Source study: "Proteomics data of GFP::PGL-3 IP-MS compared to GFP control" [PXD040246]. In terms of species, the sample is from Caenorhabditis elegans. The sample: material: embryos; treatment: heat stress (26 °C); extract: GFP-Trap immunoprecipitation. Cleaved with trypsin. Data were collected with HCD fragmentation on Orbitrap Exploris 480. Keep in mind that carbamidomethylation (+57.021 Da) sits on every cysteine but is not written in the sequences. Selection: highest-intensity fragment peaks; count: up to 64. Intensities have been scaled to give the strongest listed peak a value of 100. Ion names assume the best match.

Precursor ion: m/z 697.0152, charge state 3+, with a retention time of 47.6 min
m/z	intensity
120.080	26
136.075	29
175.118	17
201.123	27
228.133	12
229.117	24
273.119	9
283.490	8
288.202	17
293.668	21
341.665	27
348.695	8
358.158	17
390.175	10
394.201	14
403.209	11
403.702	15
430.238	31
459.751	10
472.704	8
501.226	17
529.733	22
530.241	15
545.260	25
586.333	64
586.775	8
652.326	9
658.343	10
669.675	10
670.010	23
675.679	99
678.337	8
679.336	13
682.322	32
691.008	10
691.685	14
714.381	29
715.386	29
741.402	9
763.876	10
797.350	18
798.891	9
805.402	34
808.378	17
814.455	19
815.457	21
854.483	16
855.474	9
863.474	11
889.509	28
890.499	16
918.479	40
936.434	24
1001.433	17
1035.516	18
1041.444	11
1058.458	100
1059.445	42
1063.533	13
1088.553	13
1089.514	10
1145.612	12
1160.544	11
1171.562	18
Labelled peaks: 175.12 (y1 +R), 430.24 (y4 +GTP), 545.26 (y5 +D), 682.32 (y6 +H), 341.67 (y6++), 797.35 (y7 +D), 1001.43 (y9 +GF), 501.23 (y9++), 1058.46 (y10 +G), 529.73 (y10++), 1171.56 (y11 +I), 805.40 (b7), 403.21 (b7++), 918.48 (b8 +L), 459.75 (b8++), 1145.61 (b11 +IGG), 390.18 (y7-H2O++), 1041.44 (y10-NH3), 741.40 (b7-CH4SO), 394.20 (b7-H2O++), 854.48 (b8-CH4SO), 763.88 (b14-H2O++), 675.68 (p-CH4SO+++), 691.01 (p-H2O+++), 228.13 (internal IGG), 120.08 (imm(F))
Top hit: RPFGISM[Oxidation]LIGGFDHDGTPR
Match probability: 0.99
Elemental formula: C92H141N27O27S
Monoisotopic mass: 2088.0211 Da
Intensity explained: 49%
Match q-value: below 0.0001
Precursor neutral mass: 2088.024 Da